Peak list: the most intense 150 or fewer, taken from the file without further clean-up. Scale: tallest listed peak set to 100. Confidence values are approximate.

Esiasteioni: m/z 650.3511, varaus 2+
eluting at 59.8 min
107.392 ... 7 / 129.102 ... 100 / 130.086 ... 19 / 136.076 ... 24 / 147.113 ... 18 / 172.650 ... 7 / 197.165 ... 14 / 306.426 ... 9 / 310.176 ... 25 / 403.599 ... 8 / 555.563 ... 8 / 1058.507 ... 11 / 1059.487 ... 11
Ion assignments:
ion	m/z
y1 +K	147.113
y2 +Y	310.176
y9	1058.507
y1-H2O	129.102
y1-NH3	130.086
immonium Y	136.076
Best hit: KINEAFSSLYK (prob. 90%)
Mods: none | Molecular formula: C60H94N14O18 | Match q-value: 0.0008 | Source protein: Amino acid ABC transporter, amino acid-binding protein (aatB, A0A0H2ZLG0) | Location: 243-253 | Protein's organism: Streptococcus pneumoniae | Order not shown by the fragments: K1-I2, N3-L9

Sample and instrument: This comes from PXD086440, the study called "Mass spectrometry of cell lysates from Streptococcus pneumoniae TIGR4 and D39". The study covers Streptococcus pneumoniae TIGR4 and Streptococcus pneumoniae D39. Cell lysates of Streptococcus pneumoniae strains TIGR4, a TIGR4 prp deletion mutant and D39 were fractionated by size-exclusion chromatography to identify an unknown protease. Protein bands from SDS-PAGE of the collected fractions were excised and identified by LC-MS/MS. The digestion used trypsin. Acquired on Q Exactive HF.